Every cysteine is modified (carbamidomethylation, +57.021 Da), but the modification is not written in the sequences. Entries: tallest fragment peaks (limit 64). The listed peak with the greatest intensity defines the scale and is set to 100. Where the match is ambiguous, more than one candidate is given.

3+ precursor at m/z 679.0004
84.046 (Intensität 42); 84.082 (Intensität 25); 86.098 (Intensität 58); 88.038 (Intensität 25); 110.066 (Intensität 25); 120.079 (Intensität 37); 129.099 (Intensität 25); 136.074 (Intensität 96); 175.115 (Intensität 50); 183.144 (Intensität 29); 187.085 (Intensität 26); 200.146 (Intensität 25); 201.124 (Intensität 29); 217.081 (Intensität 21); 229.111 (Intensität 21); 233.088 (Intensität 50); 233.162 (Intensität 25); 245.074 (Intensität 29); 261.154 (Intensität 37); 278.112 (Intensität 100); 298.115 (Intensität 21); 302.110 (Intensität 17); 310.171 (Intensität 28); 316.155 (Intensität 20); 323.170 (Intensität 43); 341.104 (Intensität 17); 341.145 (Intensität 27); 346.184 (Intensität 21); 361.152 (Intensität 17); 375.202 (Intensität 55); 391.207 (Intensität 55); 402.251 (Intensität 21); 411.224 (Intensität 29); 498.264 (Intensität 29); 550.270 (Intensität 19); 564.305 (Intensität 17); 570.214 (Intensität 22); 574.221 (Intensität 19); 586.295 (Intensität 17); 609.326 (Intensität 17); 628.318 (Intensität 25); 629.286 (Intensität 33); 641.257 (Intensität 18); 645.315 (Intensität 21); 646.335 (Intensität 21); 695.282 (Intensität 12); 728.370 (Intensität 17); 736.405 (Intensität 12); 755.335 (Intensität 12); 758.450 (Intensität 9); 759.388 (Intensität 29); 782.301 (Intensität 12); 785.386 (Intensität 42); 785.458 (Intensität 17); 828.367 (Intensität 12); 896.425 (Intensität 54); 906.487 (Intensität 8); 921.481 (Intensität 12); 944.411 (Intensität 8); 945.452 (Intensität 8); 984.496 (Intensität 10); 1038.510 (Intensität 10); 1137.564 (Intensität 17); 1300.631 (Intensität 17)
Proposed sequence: YNLFVVEDAAQGVMSTYK
Confidence in the match: 0.99
PTMs: none
Chemical formula: C92H139N21O29S
Mass error: +1.2 ppm
Stretches of unproven order: Y1-N2, F4-V6, E7-A9, A10-Q11, Y17-K18
Assignments: imm. E-H2O (84.046); imm. K-NH3 (84.082); imm. L/I (86.098); imm. D (88.038); imm. F (120.079); imm. Y (136.074); b2+ (278.112); y2+ (310.171); internal NLF (375.202); b3+ (391.207); y3+ (411.224); y4+ (498.264); y5+ (629.286); y6+ (728.370); b6+ (736.405); y7+ (785.386); y8-NH3+ (896.425); y9+ (984.496); y10-NH3+ (1038.510)

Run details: The proteins were cleaved with trypsin.